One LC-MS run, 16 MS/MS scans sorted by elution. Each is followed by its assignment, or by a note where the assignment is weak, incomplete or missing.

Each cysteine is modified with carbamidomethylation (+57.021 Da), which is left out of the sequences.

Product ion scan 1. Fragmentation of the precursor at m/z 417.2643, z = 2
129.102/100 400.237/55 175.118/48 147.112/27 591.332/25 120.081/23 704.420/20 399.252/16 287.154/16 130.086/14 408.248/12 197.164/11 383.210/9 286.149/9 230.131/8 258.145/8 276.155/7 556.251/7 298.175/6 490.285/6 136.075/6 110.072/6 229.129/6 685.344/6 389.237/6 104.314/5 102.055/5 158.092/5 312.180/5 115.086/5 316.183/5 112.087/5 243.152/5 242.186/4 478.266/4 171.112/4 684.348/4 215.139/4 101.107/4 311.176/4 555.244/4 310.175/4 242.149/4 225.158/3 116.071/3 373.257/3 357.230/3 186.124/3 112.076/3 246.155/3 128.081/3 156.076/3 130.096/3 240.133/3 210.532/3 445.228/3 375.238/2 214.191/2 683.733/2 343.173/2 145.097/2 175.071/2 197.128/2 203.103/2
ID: KITTLEK selected as M+1
Assignment confidence: confident
Share of listed intensity explained: 42%; Bond coverage: 6 of 6; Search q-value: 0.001; Order not shown by the fragments: none
Fragment assignments: 129.102 (y1-H2O); 147.112 (y1); 591.332 (y5); 704.420 (y6); 130.086 (y1-NH3); 408.248 (parent-NH3 2+); 258.145 (y2-H2O); 276.155 (y2); 490.285 (y4); 389.237 (y3); 102.055 (immonium E); 242.186 (b2); 101.107 (a1); 225.158 (b2-NH3); 445.228 (int(TTLE)); 214.191 (a2)

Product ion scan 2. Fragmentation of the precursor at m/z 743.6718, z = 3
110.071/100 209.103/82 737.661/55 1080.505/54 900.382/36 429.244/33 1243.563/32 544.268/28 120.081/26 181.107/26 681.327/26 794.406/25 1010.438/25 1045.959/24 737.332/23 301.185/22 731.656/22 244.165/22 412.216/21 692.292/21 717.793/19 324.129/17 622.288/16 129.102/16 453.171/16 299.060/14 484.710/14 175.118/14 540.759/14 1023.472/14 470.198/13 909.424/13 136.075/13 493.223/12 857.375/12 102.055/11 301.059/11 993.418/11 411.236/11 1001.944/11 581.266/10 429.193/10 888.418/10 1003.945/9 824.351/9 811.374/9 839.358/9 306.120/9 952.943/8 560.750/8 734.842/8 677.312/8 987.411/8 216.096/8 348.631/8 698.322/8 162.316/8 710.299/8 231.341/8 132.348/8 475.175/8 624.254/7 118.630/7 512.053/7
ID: HADEKFEQYGNDLHDQGPK selected as M+1
Assignment confidence: confident
Share of listed intensity explained: 78%; Bond coverage: 15 of 18; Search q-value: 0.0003; Order not shown by the fragments: F6-E7, N11-D12, P18-K19
Fragment assignments: 110.071 (immonium H); 209.103 (b2); 737.661 (parent-NH3 3+); 1080.505 (y10); 900.382 (b15 2+); 429.244 (y4); 1243.563 (y11); 544.268 (y5); 120.081 (immonium F); 181.107 (a2); 681.327 (y6); 794.406 (y7); 1010.438 (y17 2+); 1045.959 (y18 2+); 737.332 (parent-H2O 3+); 301.185 (y3); 244.165 (y2); 412.216 (y4-NH3); 717.793 (b12 2+); 324.129 (b3); 622.288 (y11 2+); 129.102 (y1-H2O); 453.171 (b4); 484.710 (b8-NH3 2+); 540.759 (y10 2+); 1023.472 (y9); 136.075 (immonium Y); 493.223 (b8 2+); 857.375 (b7); 102.055 (immonium E); 411.236 (y4-H2O); 1001.944 (y17-NH3 2+); 581.266 (b5); 429.193 (b7 2+); 888.418 (y15 2+); 839.358 (b7-H2O); 306.120 (b3-H2O); 952.943 (y16 2+); 677.312 (y12-H2O 2+)

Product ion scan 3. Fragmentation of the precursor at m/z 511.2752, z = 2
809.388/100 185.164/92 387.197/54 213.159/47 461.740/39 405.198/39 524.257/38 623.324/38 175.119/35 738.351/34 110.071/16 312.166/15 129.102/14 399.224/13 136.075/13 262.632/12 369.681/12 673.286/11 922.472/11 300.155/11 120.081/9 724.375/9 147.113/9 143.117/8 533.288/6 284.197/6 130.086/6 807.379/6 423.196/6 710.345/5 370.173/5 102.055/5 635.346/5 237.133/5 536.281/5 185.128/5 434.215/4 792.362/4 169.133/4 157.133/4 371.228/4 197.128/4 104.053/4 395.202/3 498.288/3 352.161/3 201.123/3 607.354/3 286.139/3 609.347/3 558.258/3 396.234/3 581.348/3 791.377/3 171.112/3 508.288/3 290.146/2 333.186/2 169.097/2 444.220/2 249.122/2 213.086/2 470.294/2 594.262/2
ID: VLADVHPDR
Assignment confidence: confident
Share of listed intensity explained: 81%; Bond coverage: 8 of 8; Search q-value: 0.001; Order not shown by the fragments: none
Fragment assignments: 809.388 (y7); 185.164 (a2); 387.197 (y3); 213.159 (b2); 461.740 (y8 2+); 405.198 (y7 2+); 524.257 (y4); 623.324 (y5); 175.119 (y1); 738.351 (y6); 110.071 (immonium H); 312.166 (y5 2+); 399.224 (b4); 262.632 (y4 2+); 369.681 (y6 2+); 922.472 (y8); 300.155 (int(LAD)); 284.197 (b3); 423.196 (int(ADVH)); 370.173 (y3-NH3); 635.346 (b6); 237.133 (int(VH)); 185.128 (int(LA)); 792.362 (y7-NH3); 157.133 (int(LA-CO)); 371.228 (a4); 498.288 (b5); 352.161 (int(DVH)); 607.354 (a6); 286.139 (int(ADV)); 791.377 (y7-H2O); 290.146 (y2); 213.086 (int(PD)); 470.294 (a5)

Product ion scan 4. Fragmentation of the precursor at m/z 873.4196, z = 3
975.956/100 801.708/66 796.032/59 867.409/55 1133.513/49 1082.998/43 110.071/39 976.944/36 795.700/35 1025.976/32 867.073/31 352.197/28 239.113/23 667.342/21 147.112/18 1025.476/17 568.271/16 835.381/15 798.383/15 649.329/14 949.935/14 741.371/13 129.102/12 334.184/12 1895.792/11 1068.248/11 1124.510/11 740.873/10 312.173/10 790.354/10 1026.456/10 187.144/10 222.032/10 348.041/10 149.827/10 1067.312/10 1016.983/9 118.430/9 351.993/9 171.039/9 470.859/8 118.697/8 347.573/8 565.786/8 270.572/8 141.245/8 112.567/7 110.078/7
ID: LTHTDVPEEDRYGNATVVENTEK selected as M+1
Assignment confidence: probable
Share of listed intensity explained: 68%; Bond coverage: 10 of 22; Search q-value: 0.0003; Order not shown by the fragments: P7-E9, R11-V17, V18-E22
Fragment assignments: 975.956 (y17 2+); 801.708 (y21 3+); 867.409 (parent-NH3 3+); 1133.513 (y20 2+); 1082.998 (y19 2+); 110.071 (immonium H); 1025.976 (y18 2+ 13C); 867.073 (parent-H2O 3+); 352.197 (b3); 239.113 (int(TH)); 667.342 (b6); 147.112 (y1); 1025.476 (y18 2+); 568.271 (b5); 835.381 (y22 3+); 798.383 (y14 2+); 649.329 (b6-H2O); 949.935 (b17 2+); 741.371 (y13 2+ 13C); 129.102 (y1-H2O); 334.184 (b3-H2O); 1124.510 (y20-H2O 2+); 740.873 (y13 2+); 187.144 (a2); 1016.983 (y18-NH3 2+)

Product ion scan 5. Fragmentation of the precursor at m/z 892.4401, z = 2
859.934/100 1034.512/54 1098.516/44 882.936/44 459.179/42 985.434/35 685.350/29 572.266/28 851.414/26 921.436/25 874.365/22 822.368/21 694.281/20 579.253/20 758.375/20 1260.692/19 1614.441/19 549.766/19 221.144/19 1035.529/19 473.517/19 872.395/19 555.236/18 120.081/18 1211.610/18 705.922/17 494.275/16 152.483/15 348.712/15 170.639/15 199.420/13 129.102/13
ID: NSQELILYKDEQM(ox)R selected as M+1
Assignment confidence: confident
Share of listed intensity explained: 61%; Bond coverage: 7 of 13; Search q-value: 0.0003; Order not shown by the fragments: N1-E4, E11-R14
Fragment assignments: 859.934 (parent-CH4SO 2+); 1098.516 (y8); 882.936 (parent-H2O 2+); 459.179 (b4); 985.434 (y7); 685.350 (b6); 572.266 (b5); 921.436 (y7-CH4SO); 822.368 (y6); 694.281 (y5); 579.253 (y4); 758.375 (y6-CH4SO); 1260.692 (y10-CH4SO); 549.766 (y8 2+); 555.236 (b5-NH3); 1211.610 (y9)

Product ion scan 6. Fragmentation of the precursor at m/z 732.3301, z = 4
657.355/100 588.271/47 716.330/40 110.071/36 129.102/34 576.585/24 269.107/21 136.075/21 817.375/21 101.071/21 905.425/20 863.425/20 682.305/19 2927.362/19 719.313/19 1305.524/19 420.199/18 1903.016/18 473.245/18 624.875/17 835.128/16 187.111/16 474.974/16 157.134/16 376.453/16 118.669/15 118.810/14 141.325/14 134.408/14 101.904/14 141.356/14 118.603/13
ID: HMDTVYKEDYHQPTFNTTQDSGGPR selected as M+2
Assignment confidence: possible
Fragment assignments: 588.271 (y6); 716.330 (y7); 110.071 (immonium H); 269.107 (b2); 136.075 (immonium Y); 817.375 (y8); 101.071 (immonium Q); 473.245 (y5)

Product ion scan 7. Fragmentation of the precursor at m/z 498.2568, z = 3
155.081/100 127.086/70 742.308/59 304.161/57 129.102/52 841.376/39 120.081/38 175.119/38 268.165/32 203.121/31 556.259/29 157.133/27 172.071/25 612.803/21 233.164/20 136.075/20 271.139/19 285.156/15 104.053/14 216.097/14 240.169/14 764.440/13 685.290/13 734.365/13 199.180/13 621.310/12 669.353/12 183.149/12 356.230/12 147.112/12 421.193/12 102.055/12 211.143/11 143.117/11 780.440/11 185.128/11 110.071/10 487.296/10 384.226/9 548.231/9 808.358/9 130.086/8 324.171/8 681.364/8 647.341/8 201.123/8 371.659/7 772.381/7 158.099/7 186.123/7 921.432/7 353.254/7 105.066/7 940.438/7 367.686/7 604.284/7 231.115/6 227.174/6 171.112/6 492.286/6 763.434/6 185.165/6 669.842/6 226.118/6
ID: GPLLGNVVGHEDER selected as M+1
Assignment confidence: confident
Share of listed intensity explained: 59%; Bond coverage: 10 of 13; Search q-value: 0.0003; Order not shown by the fragments: G1-P2, G5-N6, E11-D12
Fragment assignments: 155.081 (b2); 127.086 (a2); 742.308 (y6); 304.161 (y2); 841.376 (y7); 175.119 (y1); 268.165 (b3); 556.259 (y10 2+); 172.071 (int(GN)); 612.803 (y11 2+); 271.139 (int(GNV)); 285.156 (int(LGN)); 240.169 (a3); 685.290 (y5); 199.180 (int(LL-CO)); 183.149 (int(PL-CO)); 421.193 (y7 2+); 102.055 (immonium E); 211.143 (int(PL)); 143.117 (int(LG-CO)); 110.071 (immonium H); 384.226 (int(LGNV)); 548.231 (y4); 371.659 (y6 2+); 940.438 (y8); 604.284 (y11-NH3 2+); 227.174 (int(LL)); 171.112 (int(LG))

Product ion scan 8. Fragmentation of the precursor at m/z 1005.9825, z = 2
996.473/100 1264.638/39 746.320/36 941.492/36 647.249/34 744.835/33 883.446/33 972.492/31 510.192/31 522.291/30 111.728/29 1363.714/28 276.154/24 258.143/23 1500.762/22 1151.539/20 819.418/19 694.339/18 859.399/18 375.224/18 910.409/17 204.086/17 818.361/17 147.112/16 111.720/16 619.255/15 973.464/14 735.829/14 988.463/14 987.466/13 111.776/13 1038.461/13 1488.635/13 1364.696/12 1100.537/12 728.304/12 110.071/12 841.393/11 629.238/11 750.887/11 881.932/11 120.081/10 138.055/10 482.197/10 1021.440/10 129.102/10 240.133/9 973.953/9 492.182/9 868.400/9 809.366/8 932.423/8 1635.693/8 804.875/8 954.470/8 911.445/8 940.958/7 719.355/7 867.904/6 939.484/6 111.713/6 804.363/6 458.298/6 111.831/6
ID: EDGAHHVLIQSEGDFVEK selected as M+1
Assignment confidence: confident
Share of listed intensity explained: 75%; Bond coverage: 14 of 17; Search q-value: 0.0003; Order not shown by the fragments: G3-A4, S11-E12, G13-D14
Fragment assignments: 996.473 (parent-H2O 2+); 1264.638 (y11); 746.320 (b7); 647.249 (b6); 744.835 (b14 2+); 883.446 (y16 2+); 972.492 (b9); 510.192 (b5); 522.291 (y4); 1363.714 (y12); 276.154 (y2); 258.143 (y2-H2O); 1500.762 (y13); 1151.539 (y10); 819.418 (y14 2+); 694.339 (y6); 859.399 (b8); 375.224 (y3); 910.409 (y8); 818.361 (b15 2+); 147.112 (y1); 619.255 (a6); 735.829 (b14-H2O 2+); 1038.461 (y9); 1100.537 (b10); 728.304 (b7-H2O); 110.071 (immonium H); 841.393 (b8-H2O); 629.238 (b6-H2O); 750.887 (y13 2+); 120.081 (immonium F); 482.197 (a5); 1021.440 (y9-NH3); 129.102 (y1-H2O); 492.182 (b5-H2O); 868.400 (b16 2+ 13C); 809.366 (b15-H2O 2+); 932.423 (b17 2+); 954.470 (b9-H2O); 940.958 (y17 2+); 867.904 (b16 2+)

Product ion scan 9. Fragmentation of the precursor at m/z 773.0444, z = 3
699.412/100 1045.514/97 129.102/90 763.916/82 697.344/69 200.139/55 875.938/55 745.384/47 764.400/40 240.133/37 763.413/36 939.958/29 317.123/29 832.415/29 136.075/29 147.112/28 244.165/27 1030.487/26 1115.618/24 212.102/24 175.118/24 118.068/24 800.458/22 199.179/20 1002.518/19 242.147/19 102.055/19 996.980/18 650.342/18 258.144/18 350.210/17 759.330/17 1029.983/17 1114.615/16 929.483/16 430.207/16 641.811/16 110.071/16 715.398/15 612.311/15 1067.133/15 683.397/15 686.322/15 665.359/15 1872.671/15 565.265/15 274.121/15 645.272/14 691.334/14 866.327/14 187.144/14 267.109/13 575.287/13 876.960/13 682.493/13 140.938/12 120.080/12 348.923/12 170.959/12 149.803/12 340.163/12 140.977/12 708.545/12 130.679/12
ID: KEPYTHIMEEEETPSGVLAR selected as M+1
Assignment confidence: probable
Share of listed intensity explained: 21%; Bond coverage: 5 of 19; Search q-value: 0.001; Order not shown by the fragments: K1-E2, P3-E9, P14-A19
Fragment assignments: 699.412 (y7); 240.133 (b2-H2O); 136.075 (immonium Y); 1030.487 (y18 2+ 13C); 175.118 (y1); 800.458 (y8); 102.055 (immonium E); 258.144 (b2); 350.210 (y7 2+); 1029.983 (y18 2+); 110.071 (immonium H); 565.265 (b9 2+)

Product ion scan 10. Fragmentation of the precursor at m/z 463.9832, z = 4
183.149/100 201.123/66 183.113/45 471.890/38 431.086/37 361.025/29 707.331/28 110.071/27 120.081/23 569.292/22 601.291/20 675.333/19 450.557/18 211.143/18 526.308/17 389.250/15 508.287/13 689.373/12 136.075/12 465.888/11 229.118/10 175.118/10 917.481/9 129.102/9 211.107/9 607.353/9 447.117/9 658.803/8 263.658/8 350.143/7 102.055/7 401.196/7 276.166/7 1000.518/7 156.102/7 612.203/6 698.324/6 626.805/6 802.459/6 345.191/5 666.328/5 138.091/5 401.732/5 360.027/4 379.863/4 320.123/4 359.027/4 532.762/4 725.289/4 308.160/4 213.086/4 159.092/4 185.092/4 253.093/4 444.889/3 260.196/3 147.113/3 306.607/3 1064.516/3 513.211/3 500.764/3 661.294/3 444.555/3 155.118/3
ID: EVPIPDHM(ox)DIYHLTR selected as M+1
Assignment confidence: confident
Share of listed intensity explained: 68%; Bond coverage: 12 of 14; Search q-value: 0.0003; Order not shown by the fragments: E1-V2, P3-I4
Fragment assignments: 183.149 (int(PI-CO)); 201.123 (a2); 471.890 (y11 3+); 707.331 (y11 2+); 110.071 (immonium H); 569.292 (y9-CH4SO 2+); 601.291 (y9 2+); 675.333 (y11-CH4SO 2+); 211.143 (int(PI)); 526.308 (y4); 389.250 (y3); 689.373 (y5); 136.075 (immonium Y); 229.118 (b2); 175.118 (y1); 917.481 (y7); 211.107 (b2-H2O); 658.803 (y10 2+); 263.658 (y4 2+); 350.143 (int(PDH)); 102.055 (a1); 401.196 (y9 3+); 276.166 (y2); 1000.518 (y8-CH4SO); 612.203 (int(PDHM(ox)D)); 698.324 (y11-H2O 2+); 626.805 (y10-CH4SO 2+); 802.459 (y6); 345.191 (y5 2+); 401.732 (y6 2+); 532.762 (y8 2+); 725.289 (int(PDHM(ox)DI)); 308.160 (b3-H2O); 213.086 (int(PD)); 185.092 (int(PD-CO)); 253.093 (int(DH)); 1064.516 (y8); 513.211 (int(HM(ox)DI)); 500.764 (y8-CH4SO 2+)

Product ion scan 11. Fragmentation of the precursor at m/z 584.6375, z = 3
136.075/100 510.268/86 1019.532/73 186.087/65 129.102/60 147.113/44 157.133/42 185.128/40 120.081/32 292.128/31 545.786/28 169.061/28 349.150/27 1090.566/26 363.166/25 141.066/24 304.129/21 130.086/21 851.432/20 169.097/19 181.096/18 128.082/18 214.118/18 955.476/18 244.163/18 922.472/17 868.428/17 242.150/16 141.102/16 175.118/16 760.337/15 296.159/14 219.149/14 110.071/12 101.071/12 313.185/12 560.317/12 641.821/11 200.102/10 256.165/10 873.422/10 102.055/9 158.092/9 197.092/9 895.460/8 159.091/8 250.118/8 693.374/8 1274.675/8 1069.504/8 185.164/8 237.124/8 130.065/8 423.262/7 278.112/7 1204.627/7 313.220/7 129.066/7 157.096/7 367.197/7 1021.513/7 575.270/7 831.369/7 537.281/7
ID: ANYQAIAPAYQHYIK selected as M+1
Assignment confidence: confident
Share of listed intensity explained: 70%; Bond coverage: 10 of 14; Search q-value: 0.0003; Order not shown by the fragments: A1-N2, A5-I6, Y10-Q11, Y13-I14
Fragment assignments: 136.075 (immonium Y); 510.268 (y8 2+); 1019.532 (y8); 186.087 (b2); 129.102 (y1-H2O); 147.113 (y1); 157.133 (int(AI-CO)); 185.128 (int(AI)); 292.128 (int(YQ)); 545.786 (y9 2+); 169.061 (b2-NH3); 349.150 (b3); 1090.566 (y9); 363.166 (int(YQA)); 130.086 (y1-NH3); 851.432 (y6); 169.097 (int(AP)); 922.472 (y7); 141.102 (int(AP-CO)); 760.337 (int(PAYQHY)); 110.071 (immonium H); 101.071 (immonium Q); 313.185 (int(QAI)); 560.317 (y4); 200.102 (int(QA)); 256.165 (int(AIA)); 158.092 (a2); 250.118 (int(NY-CO)); 693.374 (y12-NH3 2+); 1274.675 (y11); 423.262 (y3); 278.112 (int(NY)); 537.281 (y9-NH3 2+)

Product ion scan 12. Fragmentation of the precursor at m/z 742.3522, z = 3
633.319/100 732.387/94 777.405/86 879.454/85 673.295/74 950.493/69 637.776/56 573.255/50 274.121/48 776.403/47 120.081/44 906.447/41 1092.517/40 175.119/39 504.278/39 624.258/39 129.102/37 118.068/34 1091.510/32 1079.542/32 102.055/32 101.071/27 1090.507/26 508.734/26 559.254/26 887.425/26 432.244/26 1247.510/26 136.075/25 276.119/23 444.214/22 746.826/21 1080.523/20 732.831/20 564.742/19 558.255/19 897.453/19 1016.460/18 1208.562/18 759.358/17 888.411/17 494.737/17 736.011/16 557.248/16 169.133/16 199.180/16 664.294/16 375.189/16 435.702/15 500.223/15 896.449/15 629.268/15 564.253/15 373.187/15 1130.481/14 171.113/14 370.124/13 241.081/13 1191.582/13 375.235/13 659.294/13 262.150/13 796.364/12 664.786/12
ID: KSREEEQEEEAFVEEISR selected as M+1
Assignment confidence: confident
Share of listed intensity explained: 55%; Bond coverage: 12 of 17; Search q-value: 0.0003; Order not shown by the fragments: K1-E6
Fragment assignments: 633.319 (y5); 732.387 (y6); 879.454 (y7); 673.295 (b11 2+); 950.493 (y8); 637.776 (b10 2+); 573.255 (b9 2+); 120.081 (immonium F); 175.119 (y1); 504.278 (y4); 1079.542 (y9); 102.055 (immonium E); 101.071 (immonium Q); 508.734 (b8 2+); 887.425 (b7); 444.214 (b7 2+); 746.826 (b12 2+); 564.742 (b9-NH3 2+); 1016.460 (b8); 759.358 (b6); 736.011 (parent-H2O 3+); 664.294 (b11-H2O 2+); 435.702 (b7-NH3 2+); 500.223 (b8-NH3 2+); 629.268 (b10-NH3 2+); 564.253 (b9-H2O 2+); 375.235 (y3); 262.150 (y2); 796.364 (b13 2+); 664.786 (b11-NH3 2+)

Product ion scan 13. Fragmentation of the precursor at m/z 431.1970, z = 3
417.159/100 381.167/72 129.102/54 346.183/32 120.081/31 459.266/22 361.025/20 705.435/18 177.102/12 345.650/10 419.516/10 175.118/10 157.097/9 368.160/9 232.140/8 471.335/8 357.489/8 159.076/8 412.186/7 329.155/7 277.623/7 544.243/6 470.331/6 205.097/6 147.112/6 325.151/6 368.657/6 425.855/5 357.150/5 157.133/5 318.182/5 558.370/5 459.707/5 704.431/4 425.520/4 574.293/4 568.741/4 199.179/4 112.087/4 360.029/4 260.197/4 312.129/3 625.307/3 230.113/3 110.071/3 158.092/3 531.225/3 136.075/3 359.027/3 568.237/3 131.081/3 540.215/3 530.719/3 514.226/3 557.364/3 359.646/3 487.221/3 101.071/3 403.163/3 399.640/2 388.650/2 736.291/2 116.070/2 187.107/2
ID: GFNVVYDINGR with a calcium ion in place of two protons (+37.947 Da) (unlocalised)
Assignment confidence: probable
Fragment assignments: 346.183 (y3); 120.081 (immonium F); 459.266 (y4); 177.102 (a2); 175.118 (y1); 232.140 (y2); 412.186 (y10 3+); 329.155 (y3-NH3); 544.243 (y9 2+); 205.097 (b2); 325.151 (y8 3+); 425.855 (parent-NH3 3+ 13C); 425.520 (parent-NH3 3+); 112.087 (immonium R-NH3); 158.092 (y1-NH3); 136.075 (immonium Y); 487.221 (y8 2+)

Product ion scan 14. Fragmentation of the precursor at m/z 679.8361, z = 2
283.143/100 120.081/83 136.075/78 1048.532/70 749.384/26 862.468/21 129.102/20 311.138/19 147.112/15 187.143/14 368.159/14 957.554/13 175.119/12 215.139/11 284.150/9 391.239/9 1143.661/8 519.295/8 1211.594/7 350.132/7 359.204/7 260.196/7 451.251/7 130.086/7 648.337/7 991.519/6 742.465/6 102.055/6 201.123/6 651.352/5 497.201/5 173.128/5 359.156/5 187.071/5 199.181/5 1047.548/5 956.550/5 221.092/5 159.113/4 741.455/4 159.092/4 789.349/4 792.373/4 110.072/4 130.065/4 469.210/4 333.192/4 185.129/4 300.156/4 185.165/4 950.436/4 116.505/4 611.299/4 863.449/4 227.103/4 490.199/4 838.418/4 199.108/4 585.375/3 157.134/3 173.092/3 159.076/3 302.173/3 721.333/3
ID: FYGEITQ(deam)QMLK
Assignment confidence: probable
Share of listed intensity explained: 77%; Bond coverage: 10 of 10; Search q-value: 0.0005; Order not shown by the fragments: none
Fragment assignments: 283.143 (a2); 120.081 (immonium F); 136.075 (immonium Y); 1048.532 (y9); 749.384 (y6); 862.468 (y7); 129.102 (y1-H2O); 311.138 (b2); 147.112 (y1); 187.143 (int(IT-CO)); 368.159 (b3); 215.139 (int(IT)); 391.239 (y3); 519.295 (y4); 1211.594 (y10); 350.132 (int(YGE)); 260.196 (y2); 130.086 (y1-NH3); 648.337 (y5); 991.519 (y8); 102.055 (immonium E); 497.201 (b4); 359.156 (int(TQ(deam)Q)); 187.071 (int(GE)); 221.092 (int(YG)); 469.210 (a4); 300.156 (int(GEI)); 490.199 (int(TQ(deam)QM)); 159.076 (int(GE-CO))

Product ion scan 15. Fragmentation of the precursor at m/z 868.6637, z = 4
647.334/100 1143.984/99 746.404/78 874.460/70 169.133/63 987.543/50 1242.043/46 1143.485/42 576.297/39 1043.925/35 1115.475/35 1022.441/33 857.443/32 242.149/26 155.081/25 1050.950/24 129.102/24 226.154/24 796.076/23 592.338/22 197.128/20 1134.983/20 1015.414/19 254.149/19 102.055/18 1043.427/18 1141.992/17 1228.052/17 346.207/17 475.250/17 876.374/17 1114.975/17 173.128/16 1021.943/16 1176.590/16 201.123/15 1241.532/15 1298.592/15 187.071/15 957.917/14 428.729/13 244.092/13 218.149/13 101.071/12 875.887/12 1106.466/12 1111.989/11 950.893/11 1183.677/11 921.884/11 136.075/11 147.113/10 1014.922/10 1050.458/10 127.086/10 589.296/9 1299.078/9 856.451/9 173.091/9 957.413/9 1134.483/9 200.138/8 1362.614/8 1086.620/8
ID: LSPEGDKTQM(ox)HFTFDYEGEGPVIQVATEQAK selected as M+3
Assignment confidence: probable
Also possible: LSPEGDKTQMH(ox)FTFDYEGEGPVIQVATEQAK selected as M+3 (unlikely)
Share of listed intensity explained: 73%; Bond coverage: 17 of 30; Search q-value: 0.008; Order not shown by the fragments: L1-S2, P3-D15
Fragment assignments (top candidate): 647.334 (y6); 1143.984 (b20 2+ 13C); 746.404 (y7); 874.460 (y8); 169.133 (int(PV-CO)); 987.543 (y9); 1143.485 (b20 2+); 576.297 (y5); 1115.475 (b19 2+ 13C); 1022.441 (b17 2+ 13C); 242.149 (int(IQ)); 155.081 (int(GP)); 129.102 (y1-H2O); 592.338 (y11 2+); 197.128 (int(PV)); 1134.983 (b20-H2O 2+ 13C); 254.149 (int(GPV)); 102.055 (immonium E); 346.207 (y3); 475.250 (y4); 1114.975 (b19 2+); 173.128 (a2); 1021.943 (b17 2+); 201.123 (b2); 187.071 (int(EG)); 957.917 (b16 2+ 13C); 428.729 (y8-H2O 2+); 244.092 (int(GEG)); 218.149 (y2); 101.071 (immonium Q); 875.887 (b15 2+); 1106.466 (b19-NH3 2+); 136.075 (immonium Y); 147.113 (y1); 1050.458 (b18 2+); 127.086 (int(GP-CO)); 856.451 (y8-H2O); 173.091 (int(AT)); 957.413 (b16 2+); 1134.483 (b20-H2O 2+); 200.138 (y2-H2O); 1086.620 (y10)

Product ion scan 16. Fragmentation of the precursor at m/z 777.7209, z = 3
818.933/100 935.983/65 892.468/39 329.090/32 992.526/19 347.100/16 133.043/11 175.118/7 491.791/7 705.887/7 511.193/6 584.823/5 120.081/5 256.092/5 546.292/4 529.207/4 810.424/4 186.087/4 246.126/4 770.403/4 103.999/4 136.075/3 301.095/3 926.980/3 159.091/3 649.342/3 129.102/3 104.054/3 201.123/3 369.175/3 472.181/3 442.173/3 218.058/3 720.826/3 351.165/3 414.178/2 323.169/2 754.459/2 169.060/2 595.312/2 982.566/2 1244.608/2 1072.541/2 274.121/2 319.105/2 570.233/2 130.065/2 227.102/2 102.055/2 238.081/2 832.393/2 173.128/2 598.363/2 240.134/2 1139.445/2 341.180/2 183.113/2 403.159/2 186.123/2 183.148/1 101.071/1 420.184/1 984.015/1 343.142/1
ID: EGCLSFPELEADVERPLNVR selected as M+1
Assignment confidence: confident
Share of listed intensity explained: 82%; Bond coverage: 13 of 19; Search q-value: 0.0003; Order not shown by the fragments: E1-G2, A11-D12, V13-E14, P16-V19
Fragment assignments: 818.933 (y14 2+); 935.983 (y16 2+); 892.468 (y15 2+); 329.090 (b3-H2O); 992.526 (y17 2+); 347.100 (b3); 133.043 (immonium C(cam)); 175.118 (y1); 491.791 (y8 2+); 705.887 (y12 2+); 584.823 (y10 2+); 120.081 (immonium F); 529.207 (b5-H2O); 810.424 (y14-NH3 2+); 246.126 (int(CL-CO)); 770.403 (y13 2+); 926.980 (y16-H2O 2+); 649.342 (y11 2+); 201.123 (int(LS)); 442.173 (b4-H2O); 218.058 (int(GC)); 754.459 (y6); 169.060 (b2-H2O); 982.566 (y8); 1072.541 (y18 2+); 274.121 (int(CL)); 319.105 (a3); 227.102 (int(PE)); 102.055 (a1); 173.128 (int(LS-CO)); 598.363 (y5); 183.113 (int(LS-H2O)); 984.015 (y17-NH3 2+)

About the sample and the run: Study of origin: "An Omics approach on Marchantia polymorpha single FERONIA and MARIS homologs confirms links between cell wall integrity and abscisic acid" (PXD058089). Sample species: Marchantia polymorpha. Sample conditions: run type: fraction series; material: thallus with rhizoids; pooled conditions: Tak-1, Tak-2, Mpfer-1, Mpmri-1; extract: strong cation exchange fractionation; fraction: SCX fraction 8. Peptides were produced with trypsin as the protease. Note that the data were acquired on Q Exactive Plus with HCD fragmentation.